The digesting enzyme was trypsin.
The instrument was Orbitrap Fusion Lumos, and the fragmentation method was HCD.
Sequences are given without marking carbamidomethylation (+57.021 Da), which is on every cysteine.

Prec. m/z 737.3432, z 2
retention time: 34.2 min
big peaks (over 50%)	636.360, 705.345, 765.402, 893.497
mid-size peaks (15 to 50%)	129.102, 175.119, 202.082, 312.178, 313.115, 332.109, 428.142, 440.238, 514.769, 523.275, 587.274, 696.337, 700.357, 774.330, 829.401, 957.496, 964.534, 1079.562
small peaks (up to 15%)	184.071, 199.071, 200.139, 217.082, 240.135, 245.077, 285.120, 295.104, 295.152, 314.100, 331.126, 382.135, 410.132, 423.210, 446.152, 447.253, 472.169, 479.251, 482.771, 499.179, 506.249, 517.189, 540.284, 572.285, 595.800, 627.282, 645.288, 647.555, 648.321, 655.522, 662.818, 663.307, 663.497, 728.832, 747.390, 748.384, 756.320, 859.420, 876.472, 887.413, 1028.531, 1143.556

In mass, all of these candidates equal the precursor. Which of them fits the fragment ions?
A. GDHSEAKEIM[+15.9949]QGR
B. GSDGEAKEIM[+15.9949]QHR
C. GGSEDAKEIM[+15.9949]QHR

C

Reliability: 99%
Identified fragments: 175.12 = y1, 312.18 = y2, 440.24 = y3, 587.27 = y4, 700.36 = y5, 829.40 = y6, 957.50 = y7, 479.25 = y7²⁺, 1028.53 = y8, 514.77 = y8²⁺, 1143.56 = y9, 572.29 = y9²⁺, 202.08 = b3, 331.13 = b4, 446.15 = b5, 517.19 = b6, 645.29 = b7, 774.33 = b8, 887.41 = b9, 295.15 = y2-NH3, 423.21 = y3-NH3, 523.28 = y4-CH4SO, 636.36 = y5-CH4SO, 765.40 = y6-CH4SO, 893.50 = y7-CH4SO, 447.25 = y7-CH4SO²⁺, 964.53 = y8-CH4SO, 482.77 = y8-CH4SO²⁺, 1079.56 = y9-CH4SO, 540.28 = y9-CH4SO²⁺, 184.07 = b3-H2O, 313.12 = b4-H2O, 428.14 = b5-H2O, 499.18 = b6-H2O, 756.32 = b8-H2O, 859.42 = a9, 705.35 = precursor-CH4SO²⁺, 728.83 = precursor-NH3²⁺, 314.10 = int SED-H2O, 332.11 = int SED